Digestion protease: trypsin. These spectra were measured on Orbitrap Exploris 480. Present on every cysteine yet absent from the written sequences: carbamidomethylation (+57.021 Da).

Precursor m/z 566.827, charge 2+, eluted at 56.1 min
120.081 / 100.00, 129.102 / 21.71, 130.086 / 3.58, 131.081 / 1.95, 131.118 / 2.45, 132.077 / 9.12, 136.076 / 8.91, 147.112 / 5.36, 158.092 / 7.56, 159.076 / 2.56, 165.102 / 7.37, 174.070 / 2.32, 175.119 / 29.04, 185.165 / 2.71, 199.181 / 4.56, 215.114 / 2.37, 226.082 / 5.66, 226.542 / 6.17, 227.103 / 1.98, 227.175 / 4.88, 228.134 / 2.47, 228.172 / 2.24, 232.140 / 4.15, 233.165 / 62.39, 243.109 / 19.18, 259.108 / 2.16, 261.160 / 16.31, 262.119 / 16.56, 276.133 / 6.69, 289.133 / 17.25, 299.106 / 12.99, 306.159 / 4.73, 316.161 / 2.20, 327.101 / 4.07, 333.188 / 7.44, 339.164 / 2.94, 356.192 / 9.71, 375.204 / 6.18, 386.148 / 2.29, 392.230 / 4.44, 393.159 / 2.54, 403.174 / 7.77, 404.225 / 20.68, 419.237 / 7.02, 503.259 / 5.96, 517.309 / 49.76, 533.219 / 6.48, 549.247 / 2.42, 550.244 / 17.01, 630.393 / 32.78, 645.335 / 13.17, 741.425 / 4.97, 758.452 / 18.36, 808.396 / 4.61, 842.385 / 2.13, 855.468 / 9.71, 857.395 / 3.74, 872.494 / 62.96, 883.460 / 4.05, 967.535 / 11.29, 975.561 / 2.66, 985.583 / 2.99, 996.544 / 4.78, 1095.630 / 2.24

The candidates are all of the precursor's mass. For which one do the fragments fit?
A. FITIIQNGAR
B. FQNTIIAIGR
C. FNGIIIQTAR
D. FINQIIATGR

D: FINQIIATGR. Counting the matched b and y ions gives 4 for A, 4 for B, 3 for C and 12 for D.

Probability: 99%
Matched peaks: 120.081 (imm(F)) | 131.081 (TG-CO internal) | 158.092 (y1-NH3) | 159.076 (TG internal) | 175.119 (y1) | 199.181 (II-CO internal) | 215.114 (y2-NH3) | 227.175 (II internal) | 228.134 (IN internal) | 232.140 (y2) | 233.165 (a2) | 243.109 (NQ internal) | 261.160 (b2) | 316.161 (y3-NH3) | 333.188 (y3) | 356.192 (INQ internal) | 375.204 (b3) | 404.225 (y4) | 503.259 (b4) | 517.309 (y5) | 630.393 (y6) | 741.425 (y7-NH3) | 758.452 (y7) | 855.468 (y8-NH3) | 872.494 (y8) | 985.583 (y9)